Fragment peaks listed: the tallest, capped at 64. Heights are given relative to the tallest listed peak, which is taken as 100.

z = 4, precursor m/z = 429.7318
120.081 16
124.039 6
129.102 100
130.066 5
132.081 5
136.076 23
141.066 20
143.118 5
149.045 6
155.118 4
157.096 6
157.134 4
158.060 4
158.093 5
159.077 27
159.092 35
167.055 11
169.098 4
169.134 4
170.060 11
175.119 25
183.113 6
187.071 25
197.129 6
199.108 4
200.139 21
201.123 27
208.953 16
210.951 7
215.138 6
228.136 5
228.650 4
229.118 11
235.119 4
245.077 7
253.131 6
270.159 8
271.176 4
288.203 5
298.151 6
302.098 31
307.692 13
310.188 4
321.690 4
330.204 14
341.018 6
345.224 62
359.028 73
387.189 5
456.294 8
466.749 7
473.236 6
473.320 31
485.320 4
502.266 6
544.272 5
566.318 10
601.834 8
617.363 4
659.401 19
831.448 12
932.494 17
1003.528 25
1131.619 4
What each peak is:
175.119	y1 +R
288.203	y2 +L
345.224	y3 +G
473.320	y4 +K
659.401	y5 +W
330.204	y5^2
831.448	y7 +GD
932.494	y8 +T
466.749	y8^2
1003.528	y9 +A
502.266	y9^2
1131.619	y10 +K
566.318	y10^2
601.834	y11^2 +A
157.096	b2 +VG
158.093	y1-NH3
271.176	y2-NH3
456.294	y4-NH3
228.650	y4-NH3^2
321.690	y5-NH3^2
129.102	a2
141.066	TG-H2O internal
159.077	TG internal
187.071	GE internal
200.139	AK internal
201.123	DI-CO internal
229.118	DI internal
245.077	ED internal
302.098	GED internal
159.092	imm. W
Suggested sequence: VGEDIAKATGDWKGLR 0.99
Modifications: none | Formula: C75H122N22O24 | Theoretical neutral mass: 1714.9002 Da

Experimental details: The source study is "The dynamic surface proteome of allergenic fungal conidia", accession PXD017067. Proteins were subjected to digestion with trypsin. Instrument: Q Exactive.